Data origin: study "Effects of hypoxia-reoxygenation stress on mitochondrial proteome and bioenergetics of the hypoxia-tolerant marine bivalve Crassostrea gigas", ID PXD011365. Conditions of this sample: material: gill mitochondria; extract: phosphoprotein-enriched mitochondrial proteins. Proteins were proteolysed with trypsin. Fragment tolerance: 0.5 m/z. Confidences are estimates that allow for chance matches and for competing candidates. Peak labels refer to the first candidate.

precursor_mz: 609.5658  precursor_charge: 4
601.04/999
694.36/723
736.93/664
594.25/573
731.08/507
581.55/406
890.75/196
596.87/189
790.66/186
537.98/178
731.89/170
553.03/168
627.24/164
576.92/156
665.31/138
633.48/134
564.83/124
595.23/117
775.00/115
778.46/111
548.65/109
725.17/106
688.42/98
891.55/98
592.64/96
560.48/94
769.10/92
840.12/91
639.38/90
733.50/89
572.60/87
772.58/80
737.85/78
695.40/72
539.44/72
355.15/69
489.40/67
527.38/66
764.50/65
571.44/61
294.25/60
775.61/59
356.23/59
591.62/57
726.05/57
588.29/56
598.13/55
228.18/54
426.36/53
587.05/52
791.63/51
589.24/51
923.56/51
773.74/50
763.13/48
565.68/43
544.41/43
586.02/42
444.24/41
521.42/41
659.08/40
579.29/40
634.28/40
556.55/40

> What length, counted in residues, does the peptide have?
It has 22 residues.

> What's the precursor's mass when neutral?
Subtract 1.00728 from the m/z and multiply the result by 4: 2434.234 Da.

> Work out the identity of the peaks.
y5 at 639.38; y10^2+ at 564.83; y11^2+ at 633.48; y13^2+ at 733.50; y14^2+ at 790.66; y15^2+ at 840.12; y15^3+ at 560.48; y16^2+ at 890.75; y16^3+ at 594.25; y17^3+ at 627.24; y18^3+ at 665.31; y20^3+ at 736.93; y21^3+ at 775.00; b2 at 228.18; b11^2+ at 586.02; b11-18^2+ at 576.92; b14^2+ or y20-18^3+ at 731.08

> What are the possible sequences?
INQSNVTVNSLHPGVVHSEFTR
Certainty: very high, 99%

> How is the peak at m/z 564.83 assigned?
m/z 564.83 is assigned as y10^2+, that is, the last 10 residues (PGVVHSEFTR), charge 2+.

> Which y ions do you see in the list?
y5, y10, y11, y13, y14, y15, y16, y17, y18, y20 and y21.